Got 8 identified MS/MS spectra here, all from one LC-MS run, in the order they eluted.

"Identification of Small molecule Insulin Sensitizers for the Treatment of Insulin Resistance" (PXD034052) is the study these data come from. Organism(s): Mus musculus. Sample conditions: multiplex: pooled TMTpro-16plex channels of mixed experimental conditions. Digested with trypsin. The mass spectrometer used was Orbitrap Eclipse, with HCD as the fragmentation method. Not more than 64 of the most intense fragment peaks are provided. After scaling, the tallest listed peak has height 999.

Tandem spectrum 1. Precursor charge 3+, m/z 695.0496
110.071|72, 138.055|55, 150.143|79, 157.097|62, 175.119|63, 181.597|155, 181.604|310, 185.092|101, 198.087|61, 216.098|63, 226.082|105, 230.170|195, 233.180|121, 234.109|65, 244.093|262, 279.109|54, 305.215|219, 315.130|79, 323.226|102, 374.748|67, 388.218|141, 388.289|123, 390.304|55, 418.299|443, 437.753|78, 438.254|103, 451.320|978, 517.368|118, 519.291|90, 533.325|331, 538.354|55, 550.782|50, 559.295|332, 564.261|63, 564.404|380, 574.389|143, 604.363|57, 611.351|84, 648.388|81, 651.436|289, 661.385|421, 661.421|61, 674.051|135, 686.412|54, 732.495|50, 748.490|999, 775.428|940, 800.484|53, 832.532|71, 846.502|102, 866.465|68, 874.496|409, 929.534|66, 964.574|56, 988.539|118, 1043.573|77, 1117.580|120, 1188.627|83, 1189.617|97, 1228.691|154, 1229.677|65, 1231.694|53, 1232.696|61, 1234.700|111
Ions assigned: 451.32 y1 +K[TMTpro] | 564.40 y2 +L | 651.44 y3 +S | 748.49 y4 +P | 374.75 y4++ | 418.30 b1 +[TMTpro]-L | 533.33 b2 +D | 661.39 b3 +Q | 775.43 b4 +N | 874.50 b5 +V | 988.54 b6 +N | 1117.58 b7 +E | 1188.63 b8 +A | 390.30 a1 | 846.50 a5 | 157.10 internal PS-CO | 185.09 internal PS | 216.10 internal DQ-CO | 244.09 internal DQ | 315.13 internal NEA | 305.22 tag ion
Putative peptide: [TMTpro]-LDQNVNEAM[Oxidation]PSLK[TMTpro]
Est. probability: 99%
Monoisotopic mass: 2082.1276 Da
Mass error: -0.3 ppm

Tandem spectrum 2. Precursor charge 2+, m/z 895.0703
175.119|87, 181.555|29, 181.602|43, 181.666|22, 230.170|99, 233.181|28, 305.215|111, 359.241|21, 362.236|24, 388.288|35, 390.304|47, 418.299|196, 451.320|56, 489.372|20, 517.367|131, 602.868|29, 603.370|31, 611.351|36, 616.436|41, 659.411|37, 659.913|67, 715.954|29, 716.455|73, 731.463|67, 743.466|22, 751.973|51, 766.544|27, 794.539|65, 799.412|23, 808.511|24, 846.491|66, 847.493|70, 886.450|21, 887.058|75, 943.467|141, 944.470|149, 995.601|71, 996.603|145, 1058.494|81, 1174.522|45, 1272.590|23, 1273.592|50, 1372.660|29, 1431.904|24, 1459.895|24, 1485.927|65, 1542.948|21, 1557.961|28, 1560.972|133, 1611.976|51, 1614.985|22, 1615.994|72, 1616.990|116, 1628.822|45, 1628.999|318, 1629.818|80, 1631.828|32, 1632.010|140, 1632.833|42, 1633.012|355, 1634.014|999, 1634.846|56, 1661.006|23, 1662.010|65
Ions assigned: 175.12 y1 +R | 359.24 y3 +AL | 995.60 y9 | 362.24 b1 +[TMTpro]-G | 794.54 b2 +K[TMTpro] | 602.87 b6++ | 659.41 b7++ +L | 715.95 b8++ +L | 766.54 a2 | 305.22 tag ion | 603.37 b6++ iso1
Putative peptide: [TMTpro]-GK[TMTpro]PANQLLALR
Est. probability: 90%
Monoisotopic mass: 1788.1231 Da
Mass error: +1.7 ppm

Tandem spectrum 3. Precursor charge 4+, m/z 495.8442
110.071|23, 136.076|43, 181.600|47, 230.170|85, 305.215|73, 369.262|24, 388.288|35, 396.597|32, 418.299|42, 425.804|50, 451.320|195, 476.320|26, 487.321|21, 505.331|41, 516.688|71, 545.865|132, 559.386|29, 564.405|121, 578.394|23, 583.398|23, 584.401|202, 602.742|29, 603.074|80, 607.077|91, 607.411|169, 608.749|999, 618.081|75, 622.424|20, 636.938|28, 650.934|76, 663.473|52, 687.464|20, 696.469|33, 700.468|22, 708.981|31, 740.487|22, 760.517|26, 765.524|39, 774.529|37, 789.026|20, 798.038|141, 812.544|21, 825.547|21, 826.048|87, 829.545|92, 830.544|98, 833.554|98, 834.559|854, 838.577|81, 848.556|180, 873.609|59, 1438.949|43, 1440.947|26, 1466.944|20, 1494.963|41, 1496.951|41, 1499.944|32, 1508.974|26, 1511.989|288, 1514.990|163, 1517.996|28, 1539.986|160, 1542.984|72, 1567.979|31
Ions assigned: 451.32 y1 +K[TMTpro] | 564.41 y2 +L | 663.47 y3 +V | 873.61 y5 +PL | 622.42 y8++ +LTR | 369.26 b1++ +[TMTpro]-K[TMTpro] | 425.80 b2++ +L | 708.98 b7++ | 765.52 b8++ +L | 545.87 b4-NH3++ | 650.93 b6-NH3++ | 700.47 b7-NH3++ | 305.22 tag ion
Putative peptide: [TMTpro]-K[TMTpro]LTRPLVLK[TMTpro]
Est. probability: 90%
Monoisotopic mass: 1979.3441 Da
Mass error: +1.8 ppm

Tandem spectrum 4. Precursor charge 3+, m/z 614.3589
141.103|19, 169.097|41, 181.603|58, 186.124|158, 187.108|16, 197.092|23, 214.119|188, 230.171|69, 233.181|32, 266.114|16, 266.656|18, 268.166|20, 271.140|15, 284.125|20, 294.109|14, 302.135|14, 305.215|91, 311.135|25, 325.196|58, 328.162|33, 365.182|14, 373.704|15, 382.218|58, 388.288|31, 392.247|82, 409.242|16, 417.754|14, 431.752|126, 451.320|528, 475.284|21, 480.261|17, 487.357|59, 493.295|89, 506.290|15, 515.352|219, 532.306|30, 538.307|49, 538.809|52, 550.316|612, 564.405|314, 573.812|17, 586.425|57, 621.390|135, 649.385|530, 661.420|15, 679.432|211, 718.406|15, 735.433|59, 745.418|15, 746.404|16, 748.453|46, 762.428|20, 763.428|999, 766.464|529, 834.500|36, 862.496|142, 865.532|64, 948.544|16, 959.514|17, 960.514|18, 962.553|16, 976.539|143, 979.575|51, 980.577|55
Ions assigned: 451.32 y1 +K[TMTpro] | 564.41 y2 +L | 679.43 y3 +D | 766.46 y4 +S | 865.53 y5 +V | 979.58 y6 +N | 392.25 b1 +[TMTpro]-S | 493.30 b2 +T | 550.32 b3 +G | 649.39 b4 +V | 763.43 b5 +N | 862.50 b6 +V | 976.54 b7 +N | 661.42 y3-H2O | 748.45 y4-H2O | 962.55 y6-NH3 | 475.28 b2-H2O | 532.31 b3-H2O | 745.42 b5-H2O | 746.40 b5-NH3 | 959.51 b7-NH3 | 621.39 a4 | 735.43 a5 | 834.50 a6 | 948.54 a7 | 169.10 internal VS-H2O | 186.12 internal VN-CO | 187.11 internal VS | 214.12 internal VN | 271.14 internal GVN | 284.13 internal VSD-H2O | 302.14 internal VSD | 328.16 internal NVN | 305.22 tag ion | 960.51 b7-NH3 iso1 | 980.58 y6 iso1
Putative peptide: [TMTpro]-STGVNVNVSDLK[TMTpro]
Est. probability: 99%
Monoisotopic mass: 1840.0551 Da
Mass error: -0.1 ppm

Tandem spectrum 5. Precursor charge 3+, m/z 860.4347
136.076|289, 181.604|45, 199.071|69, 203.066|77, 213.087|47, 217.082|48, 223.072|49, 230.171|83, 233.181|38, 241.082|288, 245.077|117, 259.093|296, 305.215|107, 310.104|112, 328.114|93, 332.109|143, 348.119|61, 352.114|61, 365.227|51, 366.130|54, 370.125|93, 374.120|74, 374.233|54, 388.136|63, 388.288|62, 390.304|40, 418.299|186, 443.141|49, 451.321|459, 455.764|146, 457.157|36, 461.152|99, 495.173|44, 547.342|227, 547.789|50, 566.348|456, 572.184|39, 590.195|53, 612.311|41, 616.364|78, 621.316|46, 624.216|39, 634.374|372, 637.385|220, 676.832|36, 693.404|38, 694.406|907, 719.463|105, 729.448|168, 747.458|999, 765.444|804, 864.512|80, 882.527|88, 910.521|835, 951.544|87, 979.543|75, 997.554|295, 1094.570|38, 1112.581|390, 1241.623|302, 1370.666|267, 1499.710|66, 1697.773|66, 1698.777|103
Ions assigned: 451.32 y1 +K[TMTpro] | 566.35 y2 +D | 637.39 y3 +A | 694.41 y4 +G | 765.44 y5 +A | 864.51 y6 +V | 951.54 y7 +S | 418.30 b1 +[TMTpro]-L | 547.34 b2 +E | 634.37 b3 +S | 747.46 b4 +L | 910.52 b5 +Y | 997.55 b6 +S | 1112.58 b7 +D | 1241.62 b8 +E | 1370.67 b9 +E | 1499.71 b10 +E | 616.36 b3-H2O | 729.45 b4-H2O | 979.54 b6-H2O | 1094.57 b7-H2O | 1697.77 b12-H2O | 390.30 a1 | 719.46 a4 | 882.53 a5 | 199.07 internal ES-H2O | 203.07 internal SD | 217.08 internal ES | 241.08 internal EE-H2O | 245.08 internal DE | 259.09 internal EE | 332.11 internal SDE | 348.12 internal YSD-H2O | 366.13 internal YSD | 370.13 internal EEE-H2O | 374.12 internal DEE | 388.14 internal EEE | 461.15 internal SDEE | 495.17 internal YSDE | 136.08 imm(Y) | 305.22 tag ion | 1698.78 b12-H2O iso1
Putative peptide: [TMTpro]-LESLYSDEEEESVAGADK[TMTpro]
Est. probability: 99%
Monoisotopic mass: 2578.2783 Da
Mass error: +1.5 ppm

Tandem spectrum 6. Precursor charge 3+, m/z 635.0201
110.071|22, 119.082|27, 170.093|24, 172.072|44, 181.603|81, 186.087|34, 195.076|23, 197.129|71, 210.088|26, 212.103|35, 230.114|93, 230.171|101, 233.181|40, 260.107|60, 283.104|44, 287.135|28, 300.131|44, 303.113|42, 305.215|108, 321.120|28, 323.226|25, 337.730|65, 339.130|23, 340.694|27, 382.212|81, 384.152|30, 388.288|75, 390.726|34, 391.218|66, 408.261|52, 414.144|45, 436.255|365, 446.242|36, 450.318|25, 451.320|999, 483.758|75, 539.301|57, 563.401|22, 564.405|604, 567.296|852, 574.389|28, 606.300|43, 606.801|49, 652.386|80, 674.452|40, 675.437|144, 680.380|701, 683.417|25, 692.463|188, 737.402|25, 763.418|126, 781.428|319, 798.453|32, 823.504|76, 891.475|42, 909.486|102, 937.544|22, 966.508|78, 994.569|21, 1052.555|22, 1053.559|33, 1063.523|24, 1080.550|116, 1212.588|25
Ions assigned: 451.32 y1 +K[TMTpro] | 564.41 y2 +L | 692.46 y3 +Q | 823.50 y4 +M | 937.54 y5 +N | 994.57 y6 +G | 436.26 b1 +[TMTpro]-M | 567.30 b2 +M | 680.38 b3 +I | 781.43 b4 +T | 909.49 b5 +Q | 966.51 b6 +G | 1080.55 b7 +N | 674.45 y3-H2O | 675.44 y3-NH3 | 763.42 b4-H2O | 891.48 b5-H2O | 1063.52 b7-NH3 | 408.26 a1 | 539.30 a2 | 652.39 a3 | 1052.56 a7 | 172.07 internal GN | 186.09 internal QG | 212.10 internal TQ-H2O | 230.11 internal TQ | 260.11 internal MQ | 287.14 internal TQG | 300.13 internal QGN | 303.11 internal GNM | 305.22 tag ion
Putative peptide: [TMTpro]-MMITQGNMQLK[TMTpro]
Est. probability: 99%
Monoisotopic mass: 1902.0386 Da
Mass error: -0.1 ppm

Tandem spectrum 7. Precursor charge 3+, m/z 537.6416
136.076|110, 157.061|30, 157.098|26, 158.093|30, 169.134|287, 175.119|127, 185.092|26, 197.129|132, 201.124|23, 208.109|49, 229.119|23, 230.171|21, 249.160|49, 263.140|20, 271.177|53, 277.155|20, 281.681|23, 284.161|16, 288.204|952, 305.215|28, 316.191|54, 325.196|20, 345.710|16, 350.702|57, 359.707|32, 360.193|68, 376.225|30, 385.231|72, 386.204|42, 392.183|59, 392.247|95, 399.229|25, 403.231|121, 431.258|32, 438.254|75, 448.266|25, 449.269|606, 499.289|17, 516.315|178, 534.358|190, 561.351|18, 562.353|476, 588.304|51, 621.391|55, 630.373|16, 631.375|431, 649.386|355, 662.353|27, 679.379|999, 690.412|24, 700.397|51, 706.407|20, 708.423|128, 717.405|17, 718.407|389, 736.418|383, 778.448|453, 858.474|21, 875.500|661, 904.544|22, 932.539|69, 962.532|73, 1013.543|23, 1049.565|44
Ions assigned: 175.12 y1 +R | 288.20 y2 +L | 403.23 y3 +D | 516.32 y4 +I | 679.38 y5 +Y | 778.45 y6 +V | 875.50 y7 +P | 438.25 y7++ | 962.53 y8 +S | 1049.57 y9 +S | 392.25 b1 +[TMTpro]-S | 449.27 b2 +G | 562.35 b3 +L | 649.39 b4 +S | 736.42 b5 +S | 932.54 b7 +PV | 158.09 y1-NH3 | 271.18 y2-NH3 | 386.20 y3-NH3 | 499.29 y4-NH3 | 662.35 y5-NH3 | 858.47 y7-NH3 | 431.26 b2-H2O | 631.38 b4-H2O | 718.41 b5-H2O | 534.36 a3 | 621.39 a4 | 708.42 a5 | 904.54 a7 | 157.10 internal SP-CO | 169.13 internal PV-CO | 185.09 internal SP | 197.13 internal PV | 201.12 internal LS | 229.12 internal ID | 249.16 internal YI-CO | 263.14 internal VY | 277.16 internal YI | 284.16 internal SPV | 360.19 internal PVY | 376.23 internal VYI | 392.18 internal YID | 588.30 internal PVYID | 136.08 imm(Y) | 305.22 tag ion
Putative peptide: [TMTpro]-SGLSSPVYIDLR
Est. probability: 99%
Monoisotopic mass: 1609.9000 Da
Mass error: +1.8 ppm

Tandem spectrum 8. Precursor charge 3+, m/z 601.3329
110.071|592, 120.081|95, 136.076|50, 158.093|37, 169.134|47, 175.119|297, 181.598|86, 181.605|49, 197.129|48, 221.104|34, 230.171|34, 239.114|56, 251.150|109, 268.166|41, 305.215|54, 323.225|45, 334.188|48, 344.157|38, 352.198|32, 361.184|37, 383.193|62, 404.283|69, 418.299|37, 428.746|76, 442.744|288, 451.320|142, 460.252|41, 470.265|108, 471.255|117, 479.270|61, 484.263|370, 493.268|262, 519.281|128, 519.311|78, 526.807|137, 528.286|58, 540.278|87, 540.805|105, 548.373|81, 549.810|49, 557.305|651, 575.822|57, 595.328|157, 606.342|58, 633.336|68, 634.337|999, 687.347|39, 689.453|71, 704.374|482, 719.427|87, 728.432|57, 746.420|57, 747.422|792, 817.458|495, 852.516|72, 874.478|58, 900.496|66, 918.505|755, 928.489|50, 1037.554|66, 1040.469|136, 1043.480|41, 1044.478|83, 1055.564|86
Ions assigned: 175.12 y1 +R | 361.18 y3 +AD | 460.25 y4 +V | 557.31 y5 +P | 704.37 y6 +F | 817.46 y7 +L | 918.51 y8 +T | 1055.56 y9 +H | 528.29 y9++ | 404.28 b1 +[TMTpro]-V | 519.31 b2 +D | 634.34 b3 +D | 747.42 b4 +L | 442.74 b5++ +H | 493.27 b6++ +T | 549.81 b7++ +L | 158.09 y1-NH3 | 344.16 y3-NH3 | 540.28 y5-NH3 | 687.35 y6-NH3 | 900.50 y8-H2O | 1037.55 y9-H2O | 519.28 y9-H2O++ | 575.82 y10-H2O++ | 633.34 y11-H2O++ | 484.26 b6-H2O++ | 540.81 b7-H2O++ | 606.34 a3 | 719.43 a4 | 595.33 parent-H2O+++ | 169.13 internal PV-CO | 197.13 internal PV | 221.10 internal HT-H2O | 239.11 internal HT | 251.15 internal LH | 268.17 internal PVA | 334.19 internal LHT-H2O | 352.20 internal LHT | 383.19 internal PVAD | 110.07 imm(H) | 120.08 imm(F) | 305.22 tag ion
Putative peptide: [TMTpro]-VDDLHTLFPVADR
Est. probability: 99%
Monoisotopic mass: 1800.9695 Da
Mass error: +4.1 ppm